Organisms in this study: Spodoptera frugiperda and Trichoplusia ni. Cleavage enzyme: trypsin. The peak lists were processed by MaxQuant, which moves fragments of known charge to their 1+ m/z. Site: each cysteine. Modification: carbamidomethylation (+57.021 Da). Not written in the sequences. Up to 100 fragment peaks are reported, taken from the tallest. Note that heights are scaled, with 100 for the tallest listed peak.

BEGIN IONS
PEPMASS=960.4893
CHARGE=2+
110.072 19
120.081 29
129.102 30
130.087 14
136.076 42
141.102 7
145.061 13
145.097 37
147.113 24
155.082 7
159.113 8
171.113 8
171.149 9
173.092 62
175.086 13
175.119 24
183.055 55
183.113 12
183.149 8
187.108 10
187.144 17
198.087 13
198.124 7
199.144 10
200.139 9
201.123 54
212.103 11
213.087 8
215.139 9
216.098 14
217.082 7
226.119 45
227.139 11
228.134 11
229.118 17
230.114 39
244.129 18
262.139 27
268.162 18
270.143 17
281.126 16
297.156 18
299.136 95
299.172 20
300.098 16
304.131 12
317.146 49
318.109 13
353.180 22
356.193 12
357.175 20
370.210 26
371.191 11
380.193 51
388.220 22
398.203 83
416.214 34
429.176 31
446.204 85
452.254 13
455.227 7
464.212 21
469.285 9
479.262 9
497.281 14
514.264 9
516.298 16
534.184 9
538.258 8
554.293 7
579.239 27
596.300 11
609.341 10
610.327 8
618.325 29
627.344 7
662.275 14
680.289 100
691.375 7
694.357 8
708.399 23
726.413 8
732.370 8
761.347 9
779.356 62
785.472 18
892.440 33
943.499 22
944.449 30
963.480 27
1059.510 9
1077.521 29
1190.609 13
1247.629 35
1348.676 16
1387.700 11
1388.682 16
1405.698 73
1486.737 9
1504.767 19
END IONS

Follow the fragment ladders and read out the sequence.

The precursor at m/z 960.4893, charge 2+, has a neutral mass of 1918.964 Da.

y series, C-terminal residue first, counted from water plus a proton (19.018):
y1 147.113: +128.095 = K
y2 262.139: +115.026 = D
y(n) 464.212: +202.073 = a gap that fits A + M, or D + S (order open)
y(n) 579.239: +115.027 = D
y(n) 680.289: +101.050 = T
y(n) 779.356: +99.067 = V
y(n) 892.440: +113.084 = L/I
y(n) 963.480: +71.040 = A
y(n) 1077.521: +114.041 = N
y(n) 1190.609: +113.088 = L/I
y(n) 1247.629: +57.020 = G
y(n) 1348.676: +101.047 = T
y(n) 1405.698: +57.022 = G
y(n) 1504.767: +99.069 = V
Delta mass, final y ion to intact peptide (MH+): 415.20 = an unread stretch

Beginning at a proton (1.007), read the b ions from the N-terminus:
b2 173.092: +172.085 = a gap that fits A + T (order open)
b3 230.114: +57.022 = G
b4 317.146: +87.032 = S
b5 416.214: +99.068 = V

That gives <172.085>GSVVGTGLNALVTD<202.073>DK; these steps do not settle the rest. Read L as L or I.

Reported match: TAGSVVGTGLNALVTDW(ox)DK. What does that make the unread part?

172.085 = TA (calculated 172.085)
202.073 = W(ox) (calculated 202.074)
Whole peptide: calculated 1918.964 Da, measured 1918.964.

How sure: 90%
Matched peaks: y(1) (147.113), y(2) (262.139), y(3) (464.212), y(4) (579.239), y(5) (680.289), y(6) (779.356), y(7) (892.440), y(8) (963.480), y(9) (1077.521), y(10) (1190.609), y(11) (1247.629), y(12) (1348.676), y(13) (1405.698), y(14) (1504.767), b(2) (173.092), b(3) (230.114), b(4) (317.146), b(5) (416.214), y(1)-H2O (129.102), y(1)-NH3 (130.087), y(2)-H2O (244.129), y(3)-H2O (446.204), y(5)-H2O (662.275), y(6)-H2O (761.347), y(9)-H2O (1059.510), y(13)-NH3 (1388.682), b(2)-H2O (155.082), b(3)-H2O (212.103), b(4)-H2O (299.136), b(5)-H2O (398.203), b(7)-H2O (554.293), a(2) (145.097), a(5) (388.220), int GS (145.061), int SV-CO (159.113), int GL (171.113), int VV-CO (171.149), int VT-H2O (183.113), int SV (187.108), int AGS-H2O (198.087), int VV (199.144), int LN-CO (200.139), int VT (201.123), int AGS (216.098), int TD (217.082), int LN (228.134), int LNA (299.172), int DW(ox) (318.109), int GLNA (356.193), int TDW(ox)D (534.184)